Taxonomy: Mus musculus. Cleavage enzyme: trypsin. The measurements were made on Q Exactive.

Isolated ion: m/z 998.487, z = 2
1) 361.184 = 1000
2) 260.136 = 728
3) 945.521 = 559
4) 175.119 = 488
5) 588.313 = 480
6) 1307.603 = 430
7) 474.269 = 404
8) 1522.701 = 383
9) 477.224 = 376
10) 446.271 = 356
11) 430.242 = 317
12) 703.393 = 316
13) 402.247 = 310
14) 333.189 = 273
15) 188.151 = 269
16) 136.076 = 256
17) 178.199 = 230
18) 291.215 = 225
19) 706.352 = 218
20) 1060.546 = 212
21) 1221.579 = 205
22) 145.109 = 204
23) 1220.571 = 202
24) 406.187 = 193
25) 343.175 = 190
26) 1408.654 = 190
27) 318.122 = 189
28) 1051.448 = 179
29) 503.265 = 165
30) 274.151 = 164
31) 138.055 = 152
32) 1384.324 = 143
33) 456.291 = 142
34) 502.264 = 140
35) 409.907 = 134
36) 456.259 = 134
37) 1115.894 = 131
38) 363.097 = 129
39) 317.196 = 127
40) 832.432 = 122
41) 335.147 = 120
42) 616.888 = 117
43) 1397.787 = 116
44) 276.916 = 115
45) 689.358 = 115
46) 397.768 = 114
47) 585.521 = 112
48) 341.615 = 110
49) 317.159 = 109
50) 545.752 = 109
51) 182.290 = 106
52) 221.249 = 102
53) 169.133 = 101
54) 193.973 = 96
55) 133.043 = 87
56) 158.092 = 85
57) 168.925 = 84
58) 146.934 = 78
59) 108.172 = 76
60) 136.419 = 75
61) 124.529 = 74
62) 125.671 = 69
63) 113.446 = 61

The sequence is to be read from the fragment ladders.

Since the precursor at m/z 998.487 has charge 2+, its neutral mass is 1994.959 Da.

Starting from water plus a proton (19.018), the y series reads from the C-terminus:
y1 175.119: +156.101 = R
y2 335.147: +160.028 = C(+57.02)
y3 406.187: +71.040 = A
y4 477.224: +71.037 = A
y6 703.393: +226.169 = perhaps L/I + L/I
y7 832.432: +129.039 = E
y8 945.521: +113.089 = L/I
y9 1060.546: +115.025 = D
y10 1220.571: +160.025 = C(+57.02)
y11 1307.603: +87.032 = S
y12 1408.654: +101.051 = T
y13 1522.701: +114.047 = N
From the final y ion to the full peptide (MH+): 473.27 = residues not identified by this step

In the b series, reading runs from the N-terminus and begins at a proton (1.007):
b1 260.136: +259.129 = D with the terminal +144.10
b2 361.184: +101.048 = T
b3 474.269: +113.085 = L/I
b4 588.313: +114.044 = N
b5 689.358: +101.045 = T
b? 1051.448: +362.090 = residues not identified by this step

These singly charged ions give only part of the sequence: (itraq4)-DTLNTSC(cam)DLE(226.169 Da)AAC(cam)R. L is written for L/I.

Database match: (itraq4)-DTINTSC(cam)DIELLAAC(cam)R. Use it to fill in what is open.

The gap of 226.169 is LL, calculated 226.168.
Whole peptide: calculated 1994.952 Da, measured 1994.959.

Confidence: 0.99
Matched peaks:
361.184 → b2
260.136 → b1
945.521 → y8
175.119 → y1
588.313 → b4
1307.603 → y11
474.269 → b3
1522.701 → y13
477.224 → y4
446.271 → a3
703.393 → y6
333.189 → a2
1060.546 → y9
1221.579 → y10 iso1
145.109 → intact tag
1220.571 → y10
406.187 → y3
343.175 → b2-H2O
1408.654 → y12
318.122 → y2-NH3
1051.448 → b8
456.259 → b3-H2O
363.097 → internal SC(cam)D
832.432 → y7
335.147 → y2
689.358 → b5
133.043 → imm. C(cam)
158.092 → y1-NH3